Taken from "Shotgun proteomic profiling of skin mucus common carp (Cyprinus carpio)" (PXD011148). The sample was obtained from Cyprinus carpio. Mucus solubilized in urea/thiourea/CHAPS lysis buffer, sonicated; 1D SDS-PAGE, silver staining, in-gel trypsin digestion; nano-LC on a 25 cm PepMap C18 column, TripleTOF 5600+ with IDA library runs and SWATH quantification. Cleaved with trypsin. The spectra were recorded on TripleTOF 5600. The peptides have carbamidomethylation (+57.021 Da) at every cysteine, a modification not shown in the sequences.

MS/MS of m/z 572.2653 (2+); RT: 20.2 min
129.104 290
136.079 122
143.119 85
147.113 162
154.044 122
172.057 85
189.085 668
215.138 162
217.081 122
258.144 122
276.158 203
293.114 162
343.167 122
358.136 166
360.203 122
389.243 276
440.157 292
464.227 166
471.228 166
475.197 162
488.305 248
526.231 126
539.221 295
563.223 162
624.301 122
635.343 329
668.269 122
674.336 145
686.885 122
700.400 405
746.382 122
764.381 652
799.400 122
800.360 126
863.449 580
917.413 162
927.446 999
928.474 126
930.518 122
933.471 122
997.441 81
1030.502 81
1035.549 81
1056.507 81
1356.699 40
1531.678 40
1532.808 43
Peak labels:
147.11,y(1)+ +K
276.16,y(2)+ +E
389.24,y(3)+ +I
488.31,y(4)+ +V
635.34,y(5)+ +M(+15.99)
764.38,y(6)+ +E
927.45,y(7)+ +Y
464.23,y(7)++
1056.51,y(8)+ +E
217.08,b(2)+ +SE
129.10,y(1)-H2O+
258.14,y(2)-H2O+
746.38,y(6)-H2O+
863.45,y(7)-CH4SO+
189.09,a(2)+
293.11,internal EY
539.22,internal YEM(+15.99)V
Peptide candidates:
1) SEYEM(+15.99)VIEK - 0.99
Formula: C49H78N10O19S | Mass error: -0.4 ppm | Share of listed intensity explained: 58% | Bond coverage: 8 of 8 | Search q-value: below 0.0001 | Observed mass: 1142.516 Da